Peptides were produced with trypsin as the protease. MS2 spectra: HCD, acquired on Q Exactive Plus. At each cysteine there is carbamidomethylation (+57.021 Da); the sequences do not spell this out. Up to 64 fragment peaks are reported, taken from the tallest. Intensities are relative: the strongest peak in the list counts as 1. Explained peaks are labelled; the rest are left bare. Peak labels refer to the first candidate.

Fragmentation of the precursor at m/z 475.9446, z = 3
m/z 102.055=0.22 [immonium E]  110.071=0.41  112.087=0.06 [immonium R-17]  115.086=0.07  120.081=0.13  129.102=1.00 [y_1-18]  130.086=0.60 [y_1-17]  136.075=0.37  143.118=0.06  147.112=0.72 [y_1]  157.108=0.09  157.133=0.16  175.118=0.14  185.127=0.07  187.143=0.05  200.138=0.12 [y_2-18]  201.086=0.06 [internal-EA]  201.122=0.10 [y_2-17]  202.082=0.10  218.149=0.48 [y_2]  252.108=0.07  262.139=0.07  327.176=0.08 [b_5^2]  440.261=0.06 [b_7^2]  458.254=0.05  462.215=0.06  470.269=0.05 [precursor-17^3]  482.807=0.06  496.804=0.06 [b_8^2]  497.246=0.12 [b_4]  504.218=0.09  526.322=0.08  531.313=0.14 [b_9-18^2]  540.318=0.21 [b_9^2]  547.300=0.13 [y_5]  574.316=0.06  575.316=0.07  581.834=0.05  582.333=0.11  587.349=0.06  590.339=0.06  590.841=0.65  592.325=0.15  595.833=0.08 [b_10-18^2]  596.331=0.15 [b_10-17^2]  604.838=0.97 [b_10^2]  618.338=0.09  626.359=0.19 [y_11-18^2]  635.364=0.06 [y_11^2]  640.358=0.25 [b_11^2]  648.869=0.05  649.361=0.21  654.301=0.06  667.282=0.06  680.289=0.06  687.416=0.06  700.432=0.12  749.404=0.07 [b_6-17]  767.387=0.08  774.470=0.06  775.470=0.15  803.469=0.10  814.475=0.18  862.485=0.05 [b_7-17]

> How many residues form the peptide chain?
12 residues in total.

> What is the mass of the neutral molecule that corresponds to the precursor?
Subtract 1.00728 from the m/z and multiply the result by 3: 1424.812 Da.

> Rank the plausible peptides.
1. RPQDRILLSEAK | confident, 99%

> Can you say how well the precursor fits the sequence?
The mass error is +1.4 ppm, as the calculated m/z is 475.9439.

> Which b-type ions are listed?
b4, b5, b7, b8, b9, b10 and b11.

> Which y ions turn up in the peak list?
y1, y2, y5 and y11.